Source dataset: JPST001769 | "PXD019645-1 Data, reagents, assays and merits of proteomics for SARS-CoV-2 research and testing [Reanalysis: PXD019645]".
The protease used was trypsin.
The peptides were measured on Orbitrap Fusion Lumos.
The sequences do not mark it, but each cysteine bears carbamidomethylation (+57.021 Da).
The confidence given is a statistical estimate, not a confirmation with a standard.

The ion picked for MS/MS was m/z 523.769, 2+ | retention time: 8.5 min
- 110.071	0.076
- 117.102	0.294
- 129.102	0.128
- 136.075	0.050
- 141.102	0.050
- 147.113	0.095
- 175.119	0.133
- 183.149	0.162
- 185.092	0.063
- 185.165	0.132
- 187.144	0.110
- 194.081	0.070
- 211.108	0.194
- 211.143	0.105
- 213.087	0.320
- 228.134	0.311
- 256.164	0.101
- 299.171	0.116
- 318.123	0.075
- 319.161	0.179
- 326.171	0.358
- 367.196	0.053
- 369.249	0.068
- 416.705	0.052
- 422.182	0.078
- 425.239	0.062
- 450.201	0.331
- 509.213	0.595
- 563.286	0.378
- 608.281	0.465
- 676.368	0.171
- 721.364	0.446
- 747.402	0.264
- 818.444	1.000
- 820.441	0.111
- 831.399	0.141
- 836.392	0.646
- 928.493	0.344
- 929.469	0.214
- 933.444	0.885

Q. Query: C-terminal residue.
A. Arginine (R).

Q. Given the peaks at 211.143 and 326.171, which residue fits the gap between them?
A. The residue matching the gap of 115.028 is aspartate (D), residue mass 115.027.

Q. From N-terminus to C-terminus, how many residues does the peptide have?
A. 9 residues long.

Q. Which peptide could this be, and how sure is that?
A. {"LPDLVSSCR": 0.99}

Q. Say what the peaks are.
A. 933.444 (y8), 836.392 (y7), 509.213 (y4), 608.281 (y5), 721.364 (y6), 326.171 (b3), 213.087 (PD internal), 183.149 (a2), 175.119 (y1), 211.143 (b2), 422.182 (y3), 318.123 (y2-NH3), 185.092 (PD-CO internal), 425.239 (PDLV internal)

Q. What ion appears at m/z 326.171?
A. The signal at m/z 326.171 is annotated b3: the first 3 residues (LPD), charge 1+.